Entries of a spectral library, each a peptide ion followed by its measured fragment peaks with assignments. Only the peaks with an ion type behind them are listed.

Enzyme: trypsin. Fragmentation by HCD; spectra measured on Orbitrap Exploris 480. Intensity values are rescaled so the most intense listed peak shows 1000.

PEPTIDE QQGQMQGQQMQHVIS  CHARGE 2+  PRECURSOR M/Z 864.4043
110.071|639 [H immonium]
186.087|237 [int QG]
237.135|209 [int HV]
239.114|190 [b2-H2O]
240.098|733 [b2-NH3]
257.124|343 [b2]
260.106|148 [int QM]
297.120|338 [b3-NH3]
314.146|667 [b3]
424.193|172 [b4-H2O]
425.177|1000 [b4-NH3]
455.260|290 [y4]
496.234|159 [int MQHV]
556.218|478 [b5-NH3]
573.245|203 [b5]
684.275|142 [b6-NH3]
696.798|579 [b12-H2O 2+]
714.360|138 [y6]
746.333|263 [b13-H2O 2+]
802.871|165 [b14-H2O 2+]
855.395|346 [prec-H2O 2+]
1027.497|449 [y9]
1127.466|134 [b10-H2O]
1138.535|212 [y10-NH3]
1255.526|378 [b11-H2O]
1286.597|283 [y11]
1471.679|365 [y13]
Confidence in the match: 0.99